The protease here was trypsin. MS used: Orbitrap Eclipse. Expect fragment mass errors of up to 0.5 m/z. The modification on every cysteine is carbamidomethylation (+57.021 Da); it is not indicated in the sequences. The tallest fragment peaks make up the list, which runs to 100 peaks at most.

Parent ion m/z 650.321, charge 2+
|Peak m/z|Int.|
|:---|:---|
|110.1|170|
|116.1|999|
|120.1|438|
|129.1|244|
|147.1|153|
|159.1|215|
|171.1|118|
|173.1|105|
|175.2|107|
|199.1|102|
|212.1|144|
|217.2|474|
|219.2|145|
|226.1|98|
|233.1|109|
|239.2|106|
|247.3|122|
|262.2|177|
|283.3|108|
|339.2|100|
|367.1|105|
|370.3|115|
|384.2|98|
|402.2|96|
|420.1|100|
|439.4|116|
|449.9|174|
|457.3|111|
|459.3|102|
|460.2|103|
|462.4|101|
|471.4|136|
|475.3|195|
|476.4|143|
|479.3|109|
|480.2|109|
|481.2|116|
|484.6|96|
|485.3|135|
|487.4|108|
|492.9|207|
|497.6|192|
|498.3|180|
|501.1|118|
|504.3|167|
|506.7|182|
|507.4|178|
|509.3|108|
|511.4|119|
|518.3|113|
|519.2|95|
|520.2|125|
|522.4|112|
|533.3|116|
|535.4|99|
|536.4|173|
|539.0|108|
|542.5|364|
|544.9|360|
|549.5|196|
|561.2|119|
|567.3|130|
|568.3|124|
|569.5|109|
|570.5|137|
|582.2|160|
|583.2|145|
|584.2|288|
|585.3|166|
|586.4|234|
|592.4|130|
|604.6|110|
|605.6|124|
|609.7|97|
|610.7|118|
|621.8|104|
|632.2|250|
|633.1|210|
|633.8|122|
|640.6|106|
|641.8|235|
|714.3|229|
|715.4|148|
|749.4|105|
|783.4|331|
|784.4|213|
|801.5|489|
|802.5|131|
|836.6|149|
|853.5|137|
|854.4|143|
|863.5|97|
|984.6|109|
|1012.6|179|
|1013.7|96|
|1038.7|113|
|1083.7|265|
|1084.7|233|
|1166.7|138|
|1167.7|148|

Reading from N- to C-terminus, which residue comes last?
P (proline).

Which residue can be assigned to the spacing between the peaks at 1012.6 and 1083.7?
Spacing 71.1 -> alanine (A), residue mass 71.0.

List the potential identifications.
- VFTHTQSPNATP [0.99]

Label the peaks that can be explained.
H immonium (110.1) | y1 (116.1) | F immonium (120.1) | y2 (217.2) | a2 (219.2) | b2 (247.3) | y4 (402.2) | a4 (457.3) | b4 (485.3) | b10^2 (542.5) | b5 or y6 (586.4) | y7 or b6 (714.3) | b7 (801.5) | b7 iso1 (802.5) | b9 (1012.6) | b9 iso1 (1013.7) | b10 (1083.7)

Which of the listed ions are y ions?
y1, y2 and y4.

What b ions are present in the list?
b2, b4, b7, b9 and b10.